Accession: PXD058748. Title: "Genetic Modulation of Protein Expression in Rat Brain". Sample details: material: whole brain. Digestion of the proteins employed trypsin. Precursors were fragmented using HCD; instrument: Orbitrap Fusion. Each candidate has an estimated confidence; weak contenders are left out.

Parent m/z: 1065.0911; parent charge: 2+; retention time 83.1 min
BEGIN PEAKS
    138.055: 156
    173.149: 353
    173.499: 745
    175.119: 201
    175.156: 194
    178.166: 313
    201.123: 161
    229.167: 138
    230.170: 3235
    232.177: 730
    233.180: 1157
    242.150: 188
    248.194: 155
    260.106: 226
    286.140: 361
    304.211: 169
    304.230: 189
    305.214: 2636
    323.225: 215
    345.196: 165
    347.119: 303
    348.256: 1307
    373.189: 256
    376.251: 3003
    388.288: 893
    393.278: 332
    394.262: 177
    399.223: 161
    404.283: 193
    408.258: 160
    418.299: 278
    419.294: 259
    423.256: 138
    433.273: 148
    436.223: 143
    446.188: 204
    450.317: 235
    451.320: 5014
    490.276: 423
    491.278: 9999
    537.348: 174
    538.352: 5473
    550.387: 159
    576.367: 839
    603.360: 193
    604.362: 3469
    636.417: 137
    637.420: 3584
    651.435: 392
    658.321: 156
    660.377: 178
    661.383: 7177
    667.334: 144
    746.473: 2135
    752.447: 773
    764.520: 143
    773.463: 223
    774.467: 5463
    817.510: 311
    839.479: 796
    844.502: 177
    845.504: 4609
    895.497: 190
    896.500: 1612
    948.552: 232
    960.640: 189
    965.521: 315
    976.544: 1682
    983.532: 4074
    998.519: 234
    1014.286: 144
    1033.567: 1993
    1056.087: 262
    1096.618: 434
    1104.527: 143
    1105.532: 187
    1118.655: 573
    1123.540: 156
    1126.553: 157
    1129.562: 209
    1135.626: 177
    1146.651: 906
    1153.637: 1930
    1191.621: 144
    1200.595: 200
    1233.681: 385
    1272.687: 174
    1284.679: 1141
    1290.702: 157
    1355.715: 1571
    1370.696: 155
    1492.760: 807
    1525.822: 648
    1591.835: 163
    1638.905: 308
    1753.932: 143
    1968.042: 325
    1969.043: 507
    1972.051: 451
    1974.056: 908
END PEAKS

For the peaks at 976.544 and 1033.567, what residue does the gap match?
Taking the difference yields 57.023, in agreement with glycine (G), residue mass 57.021.

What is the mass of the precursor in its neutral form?
M = (m/z − 1.00728) × 2 = 2128.168 Da.

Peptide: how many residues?
16 amino acid residues.

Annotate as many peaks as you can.
201.12 (IS internal) | 242.15 (GIA internal) | 260.11 (AMG internal) | 286.14 (DIG internal) | 305.21 (whole tag) | 347.12 (SGSD internal) | 348.26 (a1) | 373.19 (GIAM internal) | 376.25 (b1) | 399.22 (DIGI internal) | 451.32 (y1) | 491.28 (b2) | 538.35 (y2) | 576.37 (a3) | 604.36 (b3) | 637.42 (y3) | 661.38 (b4) | 746.47 (a5) | 752.45 (y4) | 774.47 (b5) | 817.51 (a6) | 839.48 (y5) | 845.50 (b6) | 896.50 (y6) | 948.55 (a7) | 965.52 (y7-H2O) | 976.54 (b7) | 983.53 (y7) | 1033.57 (b8) | 1056.09 (parent-H2O^2) | 1096.62 (y8) | 1118.66 (a9) | 1135.63 (y9-H2O) | 1146.65 (b9) | 1153.64 (y9) | 1233.68 (b10) | 1272.69 (b11-H2O) | 1284.68 (y10) | 1290.70 (b11) | 1355.72 (y11) | 1492.76 (b13) | 1525.82 (y13) | 1591.84 (b14) | 1638.91 (y14) | 1753.93 (y15)

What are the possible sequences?
(+304.21)-ADIGIAMGISGSDVSK(+304.21) (high, 99%)